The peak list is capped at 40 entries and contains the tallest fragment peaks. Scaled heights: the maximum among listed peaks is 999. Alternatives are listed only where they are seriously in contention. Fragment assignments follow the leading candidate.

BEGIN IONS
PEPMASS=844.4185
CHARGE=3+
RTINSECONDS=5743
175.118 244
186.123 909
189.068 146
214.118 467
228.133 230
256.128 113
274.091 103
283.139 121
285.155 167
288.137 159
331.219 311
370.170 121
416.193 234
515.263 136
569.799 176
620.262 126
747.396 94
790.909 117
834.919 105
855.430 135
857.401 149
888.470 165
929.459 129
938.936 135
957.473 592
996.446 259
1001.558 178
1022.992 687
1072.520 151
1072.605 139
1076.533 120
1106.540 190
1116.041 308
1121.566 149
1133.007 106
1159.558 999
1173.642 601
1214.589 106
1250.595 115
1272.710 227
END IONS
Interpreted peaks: 175.118 is y1 | 186.123 is a2 | 189.068 is internal MG | 214.118 is b2 | 283.139 is b3-H2O | 288.137 is internal VMG | 331.219 is y2 | 370.170 is b4-H2O | 569.799 is y10(2+) | 747.396 is y13(2+) | 790.909 is y14(2+) | 855.430 is y15(2+) | 957.473 is y17(2+) | 1022.992 is y18(2+) | 1072.520 is y19(2+) | 1116.041 is y20(2+) | 1121.566 is y10-NH3 | 1159.558 is y21(2+)
Peptide matches:
1) NVSSVMGFESNQLPANAPIEDRR - firm
Calculated mass: 2530.2234 Da
Matched intensity: 61%
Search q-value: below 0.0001
Protein: [Pyruvate dehydrogenase [acetyl-transferring]]-phosphatase 1, mitochondrial (PDP1, A0A671UHC1)
Location: 92-114
Species: Sparus aurata
Observed mass: 2530.234 Da
Order not fixed by the main ion series: N1-V2, G7-F8, N11-L13, P14-D21

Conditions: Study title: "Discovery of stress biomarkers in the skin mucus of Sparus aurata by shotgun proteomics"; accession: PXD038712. Sampled organism(s): Sparus aurata. Experimental condition: material: skin mucus; treatment: hypoxia. The proteins had been digested by trypsin. Data acquired on Q Exactive.